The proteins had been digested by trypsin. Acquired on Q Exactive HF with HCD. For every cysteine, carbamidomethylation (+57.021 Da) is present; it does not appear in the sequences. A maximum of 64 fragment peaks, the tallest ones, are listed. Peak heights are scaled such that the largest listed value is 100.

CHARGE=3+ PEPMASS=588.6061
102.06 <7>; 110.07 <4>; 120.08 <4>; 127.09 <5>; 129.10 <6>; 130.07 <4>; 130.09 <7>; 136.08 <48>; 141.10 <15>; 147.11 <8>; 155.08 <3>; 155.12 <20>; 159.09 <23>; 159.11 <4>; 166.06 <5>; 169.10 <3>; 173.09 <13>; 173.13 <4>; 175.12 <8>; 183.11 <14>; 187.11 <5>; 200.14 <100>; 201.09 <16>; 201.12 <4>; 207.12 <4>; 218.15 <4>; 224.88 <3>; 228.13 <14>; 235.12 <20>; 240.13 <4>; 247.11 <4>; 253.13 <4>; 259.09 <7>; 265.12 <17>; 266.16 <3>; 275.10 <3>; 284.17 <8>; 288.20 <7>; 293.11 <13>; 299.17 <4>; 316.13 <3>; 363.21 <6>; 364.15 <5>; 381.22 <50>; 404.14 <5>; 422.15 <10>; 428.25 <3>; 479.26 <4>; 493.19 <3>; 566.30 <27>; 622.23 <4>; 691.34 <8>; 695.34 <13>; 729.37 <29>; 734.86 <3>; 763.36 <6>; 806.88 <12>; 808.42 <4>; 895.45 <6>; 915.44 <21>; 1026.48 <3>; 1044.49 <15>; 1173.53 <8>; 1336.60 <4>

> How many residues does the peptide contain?
A total of 14 residues.

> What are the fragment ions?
{"102.06": "Imm-E", "110.07": "Imm-H", "129.10": "y1-H2O", "130.09": "y1-NH3", "136.08": "Imm-Y", "147.11": "y1", "159.09": "Imm-W", "173.09": "int. AE-CO", "200.14": "a2", "201.09": "int. AE", "207.12": "int. PH-CO", "228.13": "b2", "235.12": "int. PH", "259.09": "int. EE", "265.12": "int. EY-CO", "266.16": "y2-H2O", "275.10": "int. EY-H2O", "284.17": "y2", "293.11": "int. EY", "299.17": "b3", "316.13": "int. EW", "363.21": "y3-H2O", "364.15": "int. AEY", "381.22": "y3", "404.14": "int. EYE-H2O", "422.15": "int. EYE", "493.19": "int. AEYE", "566.30": "y5", "729.37": "y6", "915.44": "y7", "1026.48": "y8-H2O", "1044.49": "y8", "1173.53": "y9", "1336.60": "y10"}

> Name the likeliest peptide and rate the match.
NIAEYEEWYGQPHK, probability 99%